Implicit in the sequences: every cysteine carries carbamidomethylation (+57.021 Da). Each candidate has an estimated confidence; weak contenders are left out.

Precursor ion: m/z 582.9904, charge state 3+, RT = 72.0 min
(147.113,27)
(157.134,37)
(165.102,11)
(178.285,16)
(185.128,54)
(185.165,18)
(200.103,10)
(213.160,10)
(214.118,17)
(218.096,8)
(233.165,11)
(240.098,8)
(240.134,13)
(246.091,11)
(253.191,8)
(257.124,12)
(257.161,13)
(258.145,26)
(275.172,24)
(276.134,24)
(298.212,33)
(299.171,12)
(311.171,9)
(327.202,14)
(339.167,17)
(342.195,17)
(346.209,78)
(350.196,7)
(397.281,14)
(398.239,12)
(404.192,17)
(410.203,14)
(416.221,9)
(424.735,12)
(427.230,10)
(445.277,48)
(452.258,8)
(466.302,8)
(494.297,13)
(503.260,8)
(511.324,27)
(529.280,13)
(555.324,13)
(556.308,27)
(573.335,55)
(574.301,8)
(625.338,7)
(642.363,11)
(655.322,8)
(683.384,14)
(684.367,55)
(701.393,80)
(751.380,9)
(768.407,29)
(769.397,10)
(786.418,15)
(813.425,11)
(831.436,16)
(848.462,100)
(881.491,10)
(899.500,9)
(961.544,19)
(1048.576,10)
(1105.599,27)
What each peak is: 147.113 y1; 275.172 y2; 346.209 y3; 445.277 y4; 573.335 y5; 701.393 y6; 848.462 y7; 424.735 y7++; 961.544 y8; 1048.576 y9; 1105.599 y10; 185.128 b2; 298.212 b3; 397.281 b4; 511.324 b5; 642.363 b6; 786.418 b8; 899.500 b9; 257.161 y2-H2O; 258.145 y2-NH3; 556.308 y5-NH3; 684.367 y6-NH3; 831.436 y7-NH3; 416.221 y7-NH3++; 494.297 b5-NH3; 625.338 b6-NH3; 768.407 b8-H2O; 769.397 b8-NH3; 881.491 b9-H2O; 157.134 a2; 185.165 IV-CO internal; 200.103 AQ internal; 213.160 IV internal; 214.118 VN internal; 218.096 NM-CO internal; 246.091 NM internal; 257.124 QQ internal; 276.134 FQ internal; 299.171 QVA internal; 327.202 IVN internal; 398.239 AIVN internal; 404.192 FQQ internal; 427.230 QQVA internal; 503.260 FQQV internal
Top candidate: IAIVNMGSLFQQVAQK
ID confidence: secure
PTMs: none | Intensity explained: 83% | Source protein: Chaperone protein Skp (skp, P0AEU9) | Protein's organism: Escherichia coli | Neutral mass: 1745.949 Da | Stretches of unproven order: I1-A2

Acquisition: Organism: Escherichia coli. Conditions of this sample: run type: fraction series; strain: K12; material: affinity pull-down eluate from cell lysate; genotype: SPA-tagged yacL; treatment: anti-FLAG pull-down, bait YacL; extract: sulfo-SDA crosslinked tryptic peptides, peptide size exclusion fraction; fraction: SEC fraction 09. Digestion: trypsin. For these measurements the instrument was Orbitrap Fusion Lumos.